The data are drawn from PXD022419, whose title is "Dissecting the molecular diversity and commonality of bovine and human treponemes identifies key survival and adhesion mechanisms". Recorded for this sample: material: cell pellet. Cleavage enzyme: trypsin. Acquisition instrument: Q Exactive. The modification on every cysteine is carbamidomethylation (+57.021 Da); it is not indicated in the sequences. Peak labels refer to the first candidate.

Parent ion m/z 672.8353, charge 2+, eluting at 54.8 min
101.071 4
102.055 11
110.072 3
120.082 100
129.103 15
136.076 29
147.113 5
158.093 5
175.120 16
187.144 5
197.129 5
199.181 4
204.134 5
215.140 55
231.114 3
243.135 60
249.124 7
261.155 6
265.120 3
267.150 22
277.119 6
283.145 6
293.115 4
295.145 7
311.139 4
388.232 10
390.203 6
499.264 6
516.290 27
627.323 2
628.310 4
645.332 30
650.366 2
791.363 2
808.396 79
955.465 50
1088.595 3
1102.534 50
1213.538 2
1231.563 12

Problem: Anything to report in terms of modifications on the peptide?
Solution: Nope.

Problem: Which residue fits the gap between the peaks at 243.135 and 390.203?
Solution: A residue mass of 147.068, that of phenylalanine (F), matches the observed gap of 147.068.

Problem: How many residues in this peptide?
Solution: Residues: 11.

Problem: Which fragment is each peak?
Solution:
175.12 y1 +R
388.23 y4 +GGV
516.29 y5 +Q
645.33 y6 +E
808.40 y7 +Y
955.47 y8 +F
1102.53 y9 +F
243.14 b2 +LE
390.20 b3 +F
158.09 y1-NH3
499.26 y5-NH3
627.32 y6-H2O
628.31 y6-NH3
791.36 y7-NH3
215.14 a2
249.12 EF-CO internal
265.12 YE-CO internal
267.15 FF-CO internal
277.12 EF internal
283.15 FY-CO internal
293.12 YE internal
295.15 FF internal
311.14 FY internal
101.07 Q immonium
102.06 E immonium
120.08 F immonium
136.08 Y immonium

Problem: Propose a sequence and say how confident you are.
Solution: LEFFYEQGGVR
Confidence: very strong

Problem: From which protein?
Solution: UDP-N-acetylmuramoylalanine--D-glutamate ligase (murD, A0AAE6IUK7, Treponema phagedenis), residues 342 to 352.

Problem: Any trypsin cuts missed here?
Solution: There are none.

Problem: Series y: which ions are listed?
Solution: y1, y4, y5, y6, y7, y8 and y9.